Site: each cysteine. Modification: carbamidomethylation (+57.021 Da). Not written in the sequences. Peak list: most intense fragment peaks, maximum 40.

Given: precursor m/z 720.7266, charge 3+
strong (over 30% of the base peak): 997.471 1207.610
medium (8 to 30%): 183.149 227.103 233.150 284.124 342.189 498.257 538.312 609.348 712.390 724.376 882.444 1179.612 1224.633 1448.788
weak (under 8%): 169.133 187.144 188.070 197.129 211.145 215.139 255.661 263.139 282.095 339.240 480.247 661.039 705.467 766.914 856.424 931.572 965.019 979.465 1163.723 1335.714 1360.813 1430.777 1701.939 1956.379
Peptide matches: {"RGQPVADTGDPIKIPVGPETL": "99%"}
Modified residues: none
Elemental formula: C95H158N26O31
Bond coverage: 11 of 20
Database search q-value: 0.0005
Taxon: Caenorhabditis elegans
Observed mass: 2159.158 Da
Matched peaks: 169.133 -> internal-PV-CO, 183.149 -> internal-PI-CO, 197.129 -> internal-PV, 211.145 -> internal-PI, 215.139 -> y2-H2O, 227.103 -> internal-PE, 233.150 -> y2, 284.124 -> internal-GPE, 339.240 -> internal-PIK, 342.189 -> b3, 480.247 -> internal-PVGPE, 498.257 -> y5-H2O, 538.312 -> b5, 609.348 -> b6, 712.390 -> y7, 724.376 -> b7, 882.444 -> b9, 965.019 -> y19-H2O++, 979.465 -> b10-H2O, 997.471 -> b10, 1179.612 -> a12, 1207.610 -> b12, 1335.714 -> b13, 1430.777 -> b14-H2O, 1448.788 -> b14, 1701.939 -> b17

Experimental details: The sample derives from Caenorhabditis elegans. Experimental condition: strain: syp-4::ha(ie29); gfp::cosa-1(meIs8); genotype: HA-tagged SYP-4, GFP-tagged COSA-1; material: meiotic nuclei from germline; time: young adult (48 hours after L1); medium: peptone-enriched nematode growth medium with E. coli OP50; treatment: bait: anti-HA antibody (SYP-4::HA); extract: anti-HA immunoprecipitation, in-gel digestion. The digesting enzyme was chymotrypsin.